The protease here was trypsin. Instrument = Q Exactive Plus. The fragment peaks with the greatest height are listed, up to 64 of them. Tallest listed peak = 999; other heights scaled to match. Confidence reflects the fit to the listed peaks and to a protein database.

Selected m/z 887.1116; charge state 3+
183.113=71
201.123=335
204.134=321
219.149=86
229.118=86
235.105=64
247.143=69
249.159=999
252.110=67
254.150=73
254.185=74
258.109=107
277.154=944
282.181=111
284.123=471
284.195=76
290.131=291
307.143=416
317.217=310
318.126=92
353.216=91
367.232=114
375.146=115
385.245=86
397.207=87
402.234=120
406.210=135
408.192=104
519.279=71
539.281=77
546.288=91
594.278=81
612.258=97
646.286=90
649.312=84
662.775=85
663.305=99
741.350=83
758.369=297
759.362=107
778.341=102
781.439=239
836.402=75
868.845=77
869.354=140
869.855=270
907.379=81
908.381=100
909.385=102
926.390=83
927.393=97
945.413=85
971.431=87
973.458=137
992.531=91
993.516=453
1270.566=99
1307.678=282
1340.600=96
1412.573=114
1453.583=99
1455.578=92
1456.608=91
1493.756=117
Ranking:
#1 YLMWGLSSDLWGEKPN[+0.9840]TSYIIGK | 0.90
Mods: deamidation on N16; Elemental formula: C124H183N27O36S; Mass error: +3.4 ppm; Order not fixed by the main ion series: Y1-L2, G5-L10, G12-K14, P15-N16, T17-I20, G22-K23
Ion assignments:
y2: 204.13
a2: 249.16
b2: 277.15
internal IIG: 284.20
y3: 317.22
internal MWG: 375.15
b3: 408.19
b4: 594.28
y7: 781.44
y9: 993.52
y12: 1307.68
y13: 1493.76